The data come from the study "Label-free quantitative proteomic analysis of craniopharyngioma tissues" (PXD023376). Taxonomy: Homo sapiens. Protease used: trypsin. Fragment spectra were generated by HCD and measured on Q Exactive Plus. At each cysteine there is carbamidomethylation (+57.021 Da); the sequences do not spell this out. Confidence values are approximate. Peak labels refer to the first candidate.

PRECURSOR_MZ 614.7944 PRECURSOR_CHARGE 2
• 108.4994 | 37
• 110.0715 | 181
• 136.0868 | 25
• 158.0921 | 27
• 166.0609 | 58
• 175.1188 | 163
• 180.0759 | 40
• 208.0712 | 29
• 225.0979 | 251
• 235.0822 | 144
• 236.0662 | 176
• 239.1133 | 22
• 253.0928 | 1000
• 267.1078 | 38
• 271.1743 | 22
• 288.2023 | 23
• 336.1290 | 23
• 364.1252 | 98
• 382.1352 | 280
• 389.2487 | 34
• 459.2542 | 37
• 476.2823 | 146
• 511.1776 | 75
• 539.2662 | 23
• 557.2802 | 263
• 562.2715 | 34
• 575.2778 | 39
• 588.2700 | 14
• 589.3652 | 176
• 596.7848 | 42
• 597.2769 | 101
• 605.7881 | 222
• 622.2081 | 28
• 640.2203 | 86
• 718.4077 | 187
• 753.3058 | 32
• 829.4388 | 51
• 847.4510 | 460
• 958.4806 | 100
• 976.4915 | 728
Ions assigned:
175.1188 → y1 +R
288.2023 → y2 +L
389.2487 → y3 +T
476.2823 → y4 +S
589.3652 → y5 +I
718.4077 → y6 +E
847.4510 → y7 +E
976.4915 → y8 +E
557.2802 → y9(2+) +H
253.0928 → b2 +N[Deamidated]H
382.1352 → b3 +E
511.1776 → b4 +E
640.2203 → b5 +E
753.3058 → b6 +I
158.0921 → y1-NH3
271.1743 → y2-NH3
459.2542 → y4-NH3
829.4388 → y7-H2O
958.4806 → y8-H2O
235.0822 → b2-H2O
236.0662 → b2-NH3
364.1252 → b3-H2O
622.2081 → b5-H2O
225.0979 → a2
605.7881 → p-H2O(2+)
239.1133 → int HE-CO
267.1078 → int HE
110.0715 → immonium H
Proposed peptide: N[Deamidated]HEEEISTLR
Certainty: 0.99
Mods: deamidation on N1
Error: +0.9 ppm
Intensity explained: 92%
Backbone bonds with an ion: 9 of 9
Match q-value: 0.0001
Source protein: Keratin, type I cytoskeletal 19 (KRT19, P08727)
Protein positions: 217-226
Organism: Homo sapiens